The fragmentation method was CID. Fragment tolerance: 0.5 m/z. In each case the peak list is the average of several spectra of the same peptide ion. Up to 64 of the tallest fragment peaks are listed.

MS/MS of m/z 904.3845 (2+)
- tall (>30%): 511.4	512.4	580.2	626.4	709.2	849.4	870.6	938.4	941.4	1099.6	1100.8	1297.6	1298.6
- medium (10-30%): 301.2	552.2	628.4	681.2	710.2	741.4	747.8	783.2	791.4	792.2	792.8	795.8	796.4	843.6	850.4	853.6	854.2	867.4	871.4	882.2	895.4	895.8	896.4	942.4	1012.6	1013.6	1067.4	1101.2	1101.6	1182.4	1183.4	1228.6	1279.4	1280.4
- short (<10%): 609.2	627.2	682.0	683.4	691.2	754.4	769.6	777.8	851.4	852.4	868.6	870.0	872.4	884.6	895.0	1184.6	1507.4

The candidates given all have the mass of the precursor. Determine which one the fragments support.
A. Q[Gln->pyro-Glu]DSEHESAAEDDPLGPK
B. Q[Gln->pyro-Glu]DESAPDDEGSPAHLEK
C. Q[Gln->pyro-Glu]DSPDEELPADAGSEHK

A. Matched b and y ions per candidate: 23 for A, 3 for B and 4 for C.

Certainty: 0.99
Labelled peaks: 511.4: y5, 1297.6: b12, 941.4: y9, 709.2: b6, 580.2: b5, 1298.6: b12 isotope, 1099.6: y11, 938.4: b9, 512.4: y5 isotope, 626.4: y6, 870.6: y8, 1182.4: b11, 1012.6: y10, 796.4: b7, 895.4: prec-H2O++, 791.4: y15++, 942.4: y9 isotope, 710.2: b6 isotope, 1228.6: y12, 741.4: y7, 867.4: b8, 1280.4: b12-NH3, 1279.4: b12-H2O, 1013.6: y10 isotope, 1067.4: b10, 301.2: y3, 552.2: a5, 681.2: a6, 747.8: y14++, 871.4: y8 isotope, 683.4: y13++, 754.4: b14++, 868.6: b8 isotope, 691.2: b6-H2O